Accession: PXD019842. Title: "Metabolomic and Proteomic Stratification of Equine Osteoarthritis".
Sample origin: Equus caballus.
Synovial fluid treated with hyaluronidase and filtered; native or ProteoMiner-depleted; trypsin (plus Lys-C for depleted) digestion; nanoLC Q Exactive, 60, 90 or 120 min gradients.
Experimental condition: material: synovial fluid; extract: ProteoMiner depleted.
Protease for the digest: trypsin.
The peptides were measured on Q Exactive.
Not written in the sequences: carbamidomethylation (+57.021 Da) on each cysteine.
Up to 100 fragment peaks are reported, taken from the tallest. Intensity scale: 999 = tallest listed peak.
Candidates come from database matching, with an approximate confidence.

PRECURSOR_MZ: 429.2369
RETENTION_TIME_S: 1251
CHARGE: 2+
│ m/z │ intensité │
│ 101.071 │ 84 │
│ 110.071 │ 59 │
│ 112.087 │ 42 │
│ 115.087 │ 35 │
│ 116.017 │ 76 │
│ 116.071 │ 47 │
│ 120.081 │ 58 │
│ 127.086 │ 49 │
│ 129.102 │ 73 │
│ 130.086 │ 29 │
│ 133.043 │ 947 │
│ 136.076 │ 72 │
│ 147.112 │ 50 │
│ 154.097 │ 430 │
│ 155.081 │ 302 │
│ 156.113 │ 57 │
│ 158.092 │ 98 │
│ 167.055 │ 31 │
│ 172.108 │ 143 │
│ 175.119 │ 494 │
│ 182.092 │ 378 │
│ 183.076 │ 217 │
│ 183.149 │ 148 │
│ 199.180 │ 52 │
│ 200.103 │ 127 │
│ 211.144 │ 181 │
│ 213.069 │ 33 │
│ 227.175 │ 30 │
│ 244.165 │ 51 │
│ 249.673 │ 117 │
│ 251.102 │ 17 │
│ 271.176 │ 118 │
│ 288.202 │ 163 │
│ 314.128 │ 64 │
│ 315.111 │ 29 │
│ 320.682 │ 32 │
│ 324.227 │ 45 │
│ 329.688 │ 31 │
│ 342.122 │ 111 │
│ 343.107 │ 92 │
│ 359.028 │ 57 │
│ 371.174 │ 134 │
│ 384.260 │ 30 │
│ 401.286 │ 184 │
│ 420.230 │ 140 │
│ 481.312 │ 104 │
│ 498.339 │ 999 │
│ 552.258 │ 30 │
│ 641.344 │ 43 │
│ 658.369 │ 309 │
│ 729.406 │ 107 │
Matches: {"QACPLIR": "firm"}
Mods: only the fixed ones
Molecular formula: C36H64N12O10S
Calculated mass: 856.4589 Da
Matched intensity: 78%
Backbone bonds with an ion: 6 of 6
Observed mass: 856.459 Da
Stretches of unproven order: none
Fragment matches:
y4: 498.34
imm. C(cam): 133.04
y1: 175.12
b2-H2O: 182.09
y5: 658.37
b2-NH3: 183.08
y3: 401.29
int. PL: 211.14
y2: 288.20
int. PL-CO: 183.15
a2: 172.11
precursor-H2O^2+: 420.23
int. CPL: 371.17
b2: 200.10
y2-NH3: 271.18
y4^2+: 249.67
b3-H2O: 342.12
y6: 729.41
y4-NH3: 481.31
y1-NH3: 158.09
b3-NH3: 343.11
a1: 101.07
int. LI-CO: 199.18
int. PLI: 324.23
y5-NH3: 641.34
imm. R-NH3: 112.09
y5^2+: 329.69
y3-NH3: 384.26
b5-H2O: 552.26
int. LI: 227.18